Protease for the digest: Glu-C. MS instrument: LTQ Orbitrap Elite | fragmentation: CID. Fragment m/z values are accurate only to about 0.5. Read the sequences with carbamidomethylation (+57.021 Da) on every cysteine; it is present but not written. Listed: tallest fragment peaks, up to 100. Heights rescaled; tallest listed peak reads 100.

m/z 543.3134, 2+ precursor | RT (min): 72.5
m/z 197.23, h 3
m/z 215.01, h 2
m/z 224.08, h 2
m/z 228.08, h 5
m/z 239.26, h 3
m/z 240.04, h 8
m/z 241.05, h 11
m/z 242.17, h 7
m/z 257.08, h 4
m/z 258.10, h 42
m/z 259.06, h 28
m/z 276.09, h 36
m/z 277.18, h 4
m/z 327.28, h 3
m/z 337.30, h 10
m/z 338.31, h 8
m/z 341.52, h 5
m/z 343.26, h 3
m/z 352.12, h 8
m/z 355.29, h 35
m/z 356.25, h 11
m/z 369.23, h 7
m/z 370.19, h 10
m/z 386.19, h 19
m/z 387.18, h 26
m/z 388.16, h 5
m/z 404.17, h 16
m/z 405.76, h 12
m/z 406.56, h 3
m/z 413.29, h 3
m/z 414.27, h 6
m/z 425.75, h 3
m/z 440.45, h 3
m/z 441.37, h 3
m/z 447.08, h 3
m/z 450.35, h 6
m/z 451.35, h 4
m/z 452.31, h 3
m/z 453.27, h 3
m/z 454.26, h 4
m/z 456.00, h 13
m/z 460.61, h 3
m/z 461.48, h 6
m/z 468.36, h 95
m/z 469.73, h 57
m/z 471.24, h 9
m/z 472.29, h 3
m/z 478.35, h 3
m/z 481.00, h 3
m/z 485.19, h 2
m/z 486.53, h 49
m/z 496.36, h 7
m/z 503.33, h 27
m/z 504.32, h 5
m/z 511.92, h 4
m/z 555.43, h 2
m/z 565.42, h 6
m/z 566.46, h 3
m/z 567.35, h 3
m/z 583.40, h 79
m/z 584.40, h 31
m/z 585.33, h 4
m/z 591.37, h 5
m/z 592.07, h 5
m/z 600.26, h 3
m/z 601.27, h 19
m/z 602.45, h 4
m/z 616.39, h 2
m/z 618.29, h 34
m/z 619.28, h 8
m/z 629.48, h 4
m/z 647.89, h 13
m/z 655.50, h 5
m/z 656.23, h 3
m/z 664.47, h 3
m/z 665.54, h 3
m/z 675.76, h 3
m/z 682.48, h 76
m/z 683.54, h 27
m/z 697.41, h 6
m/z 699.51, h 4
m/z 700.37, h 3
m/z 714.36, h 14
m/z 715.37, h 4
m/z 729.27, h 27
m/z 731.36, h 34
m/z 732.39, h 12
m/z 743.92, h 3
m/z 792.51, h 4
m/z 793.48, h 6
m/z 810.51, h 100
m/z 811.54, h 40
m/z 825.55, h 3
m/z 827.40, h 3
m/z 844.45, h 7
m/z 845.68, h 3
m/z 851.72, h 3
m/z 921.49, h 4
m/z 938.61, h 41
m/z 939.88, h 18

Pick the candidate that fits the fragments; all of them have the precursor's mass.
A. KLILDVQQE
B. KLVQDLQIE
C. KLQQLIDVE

A

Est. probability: 99%
Fragment assignments: y2-H2O at 258.10, y2 at 276.09, a3 at 327.28, b3-H2O at 337.30, b3 at 355.29, b3 iso1 at 356.25, y3-H2O at 386.19, y3-NH3 at 387.18, y3-NH3 iso1 at 388.16, y3 at 404.17, b7 2+ at 405.76, b4-H2O at 450.35, b4 at 468.36, y4 at 503.33, y4 iso1 at 504.32, b5-H2O at 565.42, b5 at 583.40, b5 iso1 at 584.40, y5-H2O at 600.26, y5-NH3 at 601.27, y5-NH3 iso1 at 602.45, y5 at 618.29, y5 iso1 at 619.28, b6-H2O at 664.47, b6 at 682.48, b6 iso1 at 683.54, y6-NH3 at 714.36, y6-NH3 iso1 at 715.37, y6 at 731.36, y6 iso1 at 732.39, b7-H2O at 792.51, b7-NH3 at 793.48, b7 at 810.51, b7 iso1 at 811.54, y7-NH3 at 827.40, y7 at 844.45, b8 at 938.61